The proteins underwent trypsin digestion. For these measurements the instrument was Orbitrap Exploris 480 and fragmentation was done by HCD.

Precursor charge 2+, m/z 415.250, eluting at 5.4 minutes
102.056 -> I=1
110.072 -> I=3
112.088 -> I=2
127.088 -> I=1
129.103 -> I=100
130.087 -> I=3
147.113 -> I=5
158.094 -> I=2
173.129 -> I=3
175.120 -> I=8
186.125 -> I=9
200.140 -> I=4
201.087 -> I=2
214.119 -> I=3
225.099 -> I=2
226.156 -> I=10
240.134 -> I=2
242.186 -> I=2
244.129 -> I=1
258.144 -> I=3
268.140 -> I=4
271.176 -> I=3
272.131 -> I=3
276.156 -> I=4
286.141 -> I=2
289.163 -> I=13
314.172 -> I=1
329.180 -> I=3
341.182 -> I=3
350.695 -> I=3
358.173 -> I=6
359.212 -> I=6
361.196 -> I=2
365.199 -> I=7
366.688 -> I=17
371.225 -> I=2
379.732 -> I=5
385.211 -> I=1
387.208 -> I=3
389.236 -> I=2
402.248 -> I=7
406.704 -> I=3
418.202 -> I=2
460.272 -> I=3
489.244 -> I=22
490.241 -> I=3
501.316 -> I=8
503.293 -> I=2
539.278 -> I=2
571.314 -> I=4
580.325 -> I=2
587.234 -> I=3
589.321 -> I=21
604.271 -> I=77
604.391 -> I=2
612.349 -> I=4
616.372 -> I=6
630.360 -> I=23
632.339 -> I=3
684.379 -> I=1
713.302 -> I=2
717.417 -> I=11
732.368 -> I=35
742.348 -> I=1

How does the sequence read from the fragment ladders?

Precursor neutral mass is 828.485 Da (m/z 415.250, charge state 2+).

Stepping through the y ions from the C-terminus, beginning from water plus a proton (19.018):
y1 175.120: +156.102 = R
y? 289.163: +114.043 = a mass that would fit N, or G + G
y? 402.248: +113.085 = L/I
y? 501.316: +99.068 = V
y? 630.360: +129.044 = E
Spacing between the final y ion and MH+: 199.13 = possibly A + K (order not shown)

b series | from N-terminus | start H+ (1.007):
b2 200.140: +199.133 = possibly A + K (order not shown)
b3 329.180: +129.040 = E

Together the steps give [gap 199.133]EVL[gap 114.043]R, with each open stretch written as its mass. I and L are not distinguished.

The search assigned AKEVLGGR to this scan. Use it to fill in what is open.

Gap 199.133 -> AK (199.132)
Gap 114.043 -> GG (114.043)
Total: 828.482 Da calculated, 828.485 Da from the precursor.

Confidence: very strong, 99%
Ions assigned: y1 +R (175.120), y3 +GG (289.163), y4 +L (402.248), y5 +V (501.316), y6 +E (630.360), y7 2+ +K (379.732), b2 +AK (200.140), b3 +E (329.180), y1-NH3 (158.094), y6-H2O (612.349), immonium E (102.056), immonium R-NH3 (112.088)